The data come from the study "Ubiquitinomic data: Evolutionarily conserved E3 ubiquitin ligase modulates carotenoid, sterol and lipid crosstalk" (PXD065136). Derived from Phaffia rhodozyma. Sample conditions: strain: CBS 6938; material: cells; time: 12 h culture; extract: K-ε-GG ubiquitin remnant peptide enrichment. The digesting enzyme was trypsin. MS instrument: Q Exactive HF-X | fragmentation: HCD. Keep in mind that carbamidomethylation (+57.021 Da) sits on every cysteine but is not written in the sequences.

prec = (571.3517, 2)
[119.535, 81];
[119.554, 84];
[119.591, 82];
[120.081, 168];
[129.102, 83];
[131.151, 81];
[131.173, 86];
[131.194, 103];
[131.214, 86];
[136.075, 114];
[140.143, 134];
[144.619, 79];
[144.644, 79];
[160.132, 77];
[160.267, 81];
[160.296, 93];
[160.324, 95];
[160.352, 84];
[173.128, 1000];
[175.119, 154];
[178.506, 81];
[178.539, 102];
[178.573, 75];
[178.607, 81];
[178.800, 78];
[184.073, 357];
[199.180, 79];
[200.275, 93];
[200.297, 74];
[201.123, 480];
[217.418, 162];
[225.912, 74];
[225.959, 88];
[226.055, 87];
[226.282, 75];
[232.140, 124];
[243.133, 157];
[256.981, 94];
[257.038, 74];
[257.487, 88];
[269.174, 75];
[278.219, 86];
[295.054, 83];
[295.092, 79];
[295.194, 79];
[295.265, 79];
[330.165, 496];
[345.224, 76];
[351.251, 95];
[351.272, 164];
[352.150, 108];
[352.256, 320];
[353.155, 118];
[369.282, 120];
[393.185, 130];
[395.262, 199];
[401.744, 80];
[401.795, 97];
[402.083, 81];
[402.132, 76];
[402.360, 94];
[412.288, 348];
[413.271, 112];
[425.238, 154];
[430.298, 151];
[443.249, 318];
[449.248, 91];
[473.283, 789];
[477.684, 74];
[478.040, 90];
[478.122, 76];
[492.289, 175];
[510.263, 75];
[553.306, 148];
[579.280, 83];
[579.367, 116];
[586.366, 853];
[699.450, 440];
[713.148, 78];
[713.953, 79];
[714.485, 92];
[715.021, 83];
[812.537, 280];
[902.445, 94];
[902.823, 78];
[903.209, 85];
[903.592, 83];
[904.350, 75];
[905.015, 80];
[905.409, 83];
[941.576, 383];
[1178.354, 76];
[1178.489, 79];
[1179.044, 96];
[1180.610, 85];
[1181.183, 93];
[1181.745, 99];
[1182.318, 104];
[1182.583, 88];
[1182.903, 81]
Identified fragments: 175.119 (y(1)); 232.140 (y(2)); 345.224 (y(3)); 473.283 (y(5)); 586.366 (y(6)); 699.450 (y(7)); 812.537 (y(8)); 941.576 (y(9)); 201.123 (b(2)); 330.165 (b(3)); 443.249 (b(4)); 425.238 (b(4)-H2O); 173.128 (a(2))
Potential peptides:
1) SIELILGALGR [99%]
Modified residues: none
Molecular formula: C51H92N14O15
Mass error: +1.9 ppm
Intensity explained: 38%
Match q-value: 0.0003
Protein: Ribosomal protein s2 (A0A0F7SWJ3)
Location: 309-319
Protein's organism: Phaffia rhodozyma
Order taken from the database: S1-I2, G7-A8